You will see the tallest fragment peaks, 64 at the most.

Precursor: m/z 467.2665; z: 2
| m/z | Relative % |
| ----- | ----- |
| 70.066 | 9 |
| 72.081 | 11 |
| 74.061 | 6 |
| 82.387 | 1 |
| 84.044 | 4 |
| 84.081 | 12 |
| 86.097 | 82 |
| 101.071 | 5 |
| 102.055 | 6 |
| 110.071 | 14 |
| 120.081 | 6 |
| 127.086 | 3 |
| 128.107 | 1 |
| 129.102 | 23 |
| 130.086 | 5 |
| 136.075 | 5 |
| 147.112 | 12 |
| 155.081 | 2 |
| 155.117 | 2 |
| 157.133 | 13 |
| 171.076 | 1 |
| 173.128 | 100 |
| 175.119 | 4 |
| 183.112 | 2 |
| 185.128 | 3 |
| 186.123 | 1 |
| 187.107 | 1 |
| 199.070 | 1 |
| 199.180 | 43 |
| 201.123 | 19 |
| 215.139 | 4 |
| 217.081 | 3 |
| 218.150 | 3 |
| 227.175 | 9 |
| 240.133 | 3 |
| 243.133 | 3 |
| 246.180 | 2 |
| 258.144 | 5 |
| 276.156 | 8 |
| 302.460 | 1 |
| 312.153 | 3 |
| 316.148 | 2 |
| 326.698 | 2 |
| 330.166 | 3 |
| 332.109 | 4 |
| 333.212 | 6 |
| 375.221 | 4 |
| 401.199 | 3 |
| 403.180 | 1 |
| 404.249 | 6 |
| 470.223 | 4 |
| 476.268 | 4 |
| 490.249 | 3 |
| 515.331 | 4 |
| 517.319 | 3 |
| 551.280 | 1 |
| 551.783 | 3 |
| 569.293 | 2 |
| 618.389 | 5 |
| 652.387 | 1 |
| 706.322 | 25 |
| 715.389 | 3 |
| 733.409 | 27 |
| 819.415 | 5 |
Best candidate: TVDTIASVK
How sure: almost certain
Mods: none
Elemental formula: C40H72N10O15
Monoisotopic mass: 932.5179 Da
Mass error: +0.6 ppm
Explained intensity: 64%
Backbone bonds with an ion: 6 of 8
Order not fixed by the main ion series: T1-V2, T4-I5
Ions assigned:
173.128 → a2
86.097 → immonium L/I
733.409 → y7
129.102 → y1-H2O
201.123 → b2
157.133 → IA-CO internal
84.081 → immonium K-NH3
147.112 → y1
72.081 → immonium V
404.249 → y4
333.212 → y3
74.061 → a1
130.086 → y1-NH3
258.144 → ASV internal
215.139 → TI internal
217.081 → DT internal
401.199 → DTIA internal
715.389 → y7-H2O
240.133 → ASV-H2O internal
185.128 → IA internal
312.153 → DTI-H2O internal
330.166 → DTI internal
246.180 → y2
316.148 → b3
183.112 → b2-H2O
199.070 → DT-H2O internal
187.107 → SV internal

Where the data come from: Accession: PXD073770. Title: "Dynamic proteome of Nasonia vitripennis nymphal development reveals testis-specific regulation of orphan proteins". The sample derives from Nasonia vitripennis. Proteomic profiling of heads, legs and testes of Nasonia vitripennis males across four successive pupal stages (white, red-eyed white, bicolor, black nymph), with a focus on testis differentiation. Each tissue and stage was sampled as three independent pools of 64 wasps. Proteolytic enzyme: trypsin. MS/MS acquired on Q Exactive HF.